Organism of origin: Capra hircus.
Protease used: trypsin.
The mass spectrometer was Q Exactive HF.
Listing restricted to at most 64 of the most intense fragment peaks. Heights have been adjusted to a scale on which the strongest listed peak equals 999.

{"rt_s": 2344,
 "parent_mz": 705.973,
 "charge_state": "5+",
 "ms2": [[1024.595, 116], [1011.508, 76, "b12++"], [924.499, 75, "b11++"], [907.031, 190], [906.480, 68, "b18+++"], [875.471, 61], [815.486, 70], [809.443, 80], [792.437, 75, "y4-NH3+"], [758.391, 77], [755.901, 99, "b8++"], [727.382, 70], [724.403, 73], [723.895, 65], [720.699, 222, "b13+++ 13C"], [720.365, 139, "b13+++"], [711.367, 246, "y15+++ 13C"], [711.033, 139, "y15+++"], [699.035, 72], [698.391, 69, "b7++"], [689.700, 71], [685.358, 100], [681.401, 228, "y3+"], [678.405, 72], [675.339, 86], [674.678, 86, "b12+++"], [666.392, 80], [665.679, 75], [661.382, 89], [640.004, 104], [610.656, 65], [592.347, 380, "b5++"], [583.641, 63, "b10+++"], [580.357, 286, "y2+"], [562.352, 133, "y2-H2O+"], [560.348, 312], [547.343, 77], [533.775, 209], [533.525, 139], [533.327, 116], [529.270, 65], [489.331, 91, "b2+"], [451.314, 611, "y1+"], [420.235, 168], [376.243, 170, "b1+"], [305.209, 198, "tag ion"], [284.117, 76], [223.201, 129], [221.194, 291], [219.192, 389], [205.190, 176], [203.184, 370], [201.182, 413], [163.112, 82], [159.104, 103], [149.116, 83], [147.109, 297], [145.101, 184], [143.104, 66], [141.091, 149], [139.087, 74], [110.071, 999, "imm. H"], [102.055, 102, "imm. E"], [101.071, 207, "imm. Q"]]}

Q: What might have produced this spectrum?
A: [iTRAQ8plex]-AIM[Oxidation]K[iTRAQ8plex]DPDDHTVC[Propionamide]HLLFANQTEK[iTRAQ8plex]
ID confidence: strong, 85%